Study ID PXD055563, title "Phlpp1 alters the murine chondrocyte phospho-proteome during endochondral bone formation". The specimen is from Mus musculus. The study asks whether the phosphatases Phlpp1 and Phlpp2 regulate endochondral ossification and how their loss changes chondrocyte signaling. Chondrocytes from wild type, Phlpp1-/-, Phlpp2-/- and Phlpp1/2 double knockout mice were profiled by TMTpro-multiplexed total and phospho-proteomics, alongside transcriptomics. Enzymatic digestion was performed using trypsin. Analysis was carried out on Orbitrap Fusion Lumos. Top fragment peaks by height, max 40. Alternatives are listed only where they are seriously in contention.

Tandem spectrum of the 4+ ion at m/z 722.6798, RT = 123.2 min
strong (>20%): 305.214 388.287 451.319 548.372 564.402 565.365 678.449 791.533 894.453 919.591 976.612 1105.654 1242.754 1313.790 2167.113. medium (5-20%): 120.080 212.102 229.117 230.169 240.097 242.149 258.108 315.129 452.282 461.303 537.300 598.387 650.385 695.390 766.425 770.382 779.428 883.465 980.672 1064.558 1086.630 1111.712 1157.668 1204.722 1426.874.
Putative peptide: (tmtpro)-FLILQGEVEQIAMMK(tmtpro)PK(tmtpro) (confidence 99%)
Theoretical neutral mass: 2886.6897 Da
Error: +0.1 ppm
Explained intensity: 75%
Cleavages seen: 15 of 16
Fragment matches:
* 120.080 = immonium F
* 229.117 = EV internal
* 240.097 = EQ-H2O internal
* 242.149 = LQ internal
* 258.108 = EQ internal
* 305.214 = tag ion
* 315.129 = QGE internal
* 451.319 = y1
* 452.282 = b1
* 548.372 = y2
* 565.365 = b2
* 678.449 = b3
* 695.390 = MMK(tmtpro) internal
* 766.425 = AMMK(tmtpro) internal
* 791.533 = b4
* 919.591 = b5
* 976.612 = b6
* 980.672 = y3
* 1105.654 = b7
* 1111.712 = y4
* 1204.722 = b8
* 1242.754 = y5
* 1313.790 = y6
* 1426.874 = y7